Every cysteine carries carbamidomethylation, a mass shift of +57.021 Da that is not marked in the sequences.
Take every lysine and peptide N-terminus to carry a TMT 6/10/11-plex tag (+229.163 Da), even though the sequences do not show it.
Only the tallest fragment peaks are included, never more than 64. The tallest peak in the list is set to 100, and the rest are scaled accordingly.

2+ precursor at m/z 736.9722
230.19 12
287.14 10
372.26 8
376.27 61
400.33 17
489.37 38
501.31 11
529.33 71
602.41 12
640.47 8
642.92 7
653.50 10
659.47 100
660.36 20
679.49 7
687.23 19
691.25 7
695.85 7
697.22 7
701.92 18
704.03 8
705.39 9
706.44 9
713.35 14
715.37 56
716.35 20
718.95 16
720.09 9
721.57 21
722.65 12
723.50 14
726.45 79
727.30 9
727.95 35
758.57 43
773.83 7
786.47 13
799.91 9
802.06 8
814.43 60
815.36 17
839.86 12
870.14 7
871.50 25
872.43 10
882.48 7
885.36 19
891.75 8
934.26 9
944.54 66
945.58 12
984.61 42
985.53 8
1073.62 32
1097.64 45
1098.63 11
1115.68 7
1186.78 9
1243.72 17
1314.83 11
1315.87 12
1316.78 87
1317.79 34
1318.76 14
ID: QDERLLLK, 99%
PTMs: only the fixed ones; Explained intensity: 26%; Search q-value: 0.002; From protein: Rho guanine nucleotide exchange factor 1 (ARHGEF1, Q92888); Location: 681-688
Annotation:
m/z 376.27: y1+
m/z 489.37: y2+
m/z 501.31: y6++
m/z 602.41: y3+
m/z 715.37: y4+
m/z 716.35: y4+ isotope
m/z 727.95: precursor-H2O++
m/z 871.50: b5+
m/z 872.43: b5+ isotope
m/z 984.61: b6+
m/z 985.53: b6+ isotope
m/z 1097.64: b7+
m/z 1115.68: y7+

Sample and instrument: The analysed material came from Homo sapiens. Sample conditions: material: formalin-fixed paraffin-embedded tumour tissue; clinical group: soft tissue sarcoma; mixed: 10 sarcoma patient samples plus pooled reference; fraction: high-pH fraction 04. Protease: trypsin. Spectra were acquired by CID fragmentation; the instrument was Orbitrap Fusion Lumos. Fragments were measured at unit resolution, so match them within 0.5 m/z.